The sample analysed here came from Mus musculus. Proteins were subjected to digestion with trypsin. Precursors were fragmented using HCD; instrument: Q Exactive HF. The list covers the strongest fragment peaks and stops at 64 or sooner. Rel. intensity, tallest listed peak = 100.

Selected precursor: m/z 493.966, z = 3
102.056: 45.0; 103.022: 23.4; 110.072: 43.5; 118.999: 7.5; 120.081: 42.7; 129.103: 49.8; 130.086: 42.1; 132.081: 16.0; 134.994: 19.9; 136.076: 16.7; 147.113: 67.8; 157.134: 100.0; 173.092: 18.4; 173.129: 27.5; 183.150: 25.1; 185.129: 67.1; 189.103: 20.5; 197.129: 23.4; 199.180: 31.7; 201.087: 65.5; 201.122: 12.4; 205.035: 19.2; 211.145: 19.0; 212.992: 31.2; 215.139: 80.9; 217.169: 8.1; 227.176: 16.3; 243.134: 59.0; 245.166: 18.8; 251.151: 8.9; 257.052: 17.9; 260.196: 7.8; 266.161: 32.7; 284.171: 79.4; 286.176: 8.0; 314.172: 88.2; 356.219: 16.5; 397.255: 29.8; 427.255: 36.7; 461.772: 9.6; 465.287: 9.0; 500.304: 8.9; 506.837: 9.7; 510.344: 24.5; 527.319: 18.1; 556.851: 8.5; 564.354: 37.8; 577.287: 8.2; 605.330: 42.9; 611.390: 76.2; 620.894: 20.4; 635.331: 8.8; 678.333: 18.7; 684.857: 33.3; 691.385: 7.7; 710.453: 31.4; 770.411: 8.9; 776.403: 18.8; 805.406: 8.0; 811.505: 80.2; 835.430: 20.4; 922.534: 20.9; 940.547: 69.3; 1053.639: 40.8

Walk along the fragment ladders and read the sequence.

The neutral mass is 1478.876 Da for the 3+ precursor at m/z 493.966.

y series | from C-terminus | start H2O + H+ (19.018):
y1 147.113: +128.095 = K
y2 284.171: +137.058 = H
y3 397.255: +113.084 = L/I
y4 510.344: +113.089 = L/I
y5 611.390: +101.046 = T
y6 710.453: +99.063 = V
y7 811.505: +101.052 = T
y8 940.547: +129.042 = E
y9 1053.639: +113.092 = L/I
What remains between the final y ion and the whole peptide (MH+)? 426.24 = an unresolved gap

The b ions, taken from the N-terminus, build up from a proton (1.007):
b2 185.129: +184.122 = maybe A + L/I; order not shown
b3 314.172: +129.043 = E
b4 427.255: +113.083 = L/I

These steps get as far as [gap 184.122]ELLETVTLLHK, leaving the gaps open. L = Leu or Ile.

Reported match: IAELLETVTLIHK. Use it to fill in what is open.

IA accounts for the 184.122 gap (calc. 184.121).
The whole peptide comes to 1478.871 Da, against 1478.876 measured.

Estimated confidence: 0.99
Peaks accounted for:
| m/z | ion |
|---|---|
| 157.134 | a(2) |
| 314.172 | b(3) |
| 215.139 | internal-TL |
| 811.505 | y(7) |
| 284.171 | y(2) |
| 611.390 | y(5) |
| 940.547 | y(8) |
| 147.113 | y(1) |
| 185.129 | b(2) |
| 201.087 | internal-AE |
| 243.134 | internal-EL |
| 129.103 | y(1)-H2O |
| 102.056 | E immonium |
| 110.072 | H immonium |
| 130.086 | y(1)-NH3 |
| 1053.639 | y(9) |
| 427.255 | b(4) |
| 266.161 | y(2)-H2O |
| 199.180 | internal-LL-CO |
| 710.453 | y(6) |
| 397.255 | y(3) |
| 173.129 | internal-TV-CO |
| 510.344 | y(4) |
| 197.129 | internal-TL-H2O |
| 922.534 | y(8)-H2O |
| 173.092 | internal-AE-CO |
| 527.319 | y(9)²⁺ |
| 356.219 | internal-ELL |
| 227.176 | internal-LL |
| 201.122 | internal-TV |
| 461.772 | y(8)-H2O²⁺ |
| 251.151 | internal-IH |
| 286.176 | a(3) |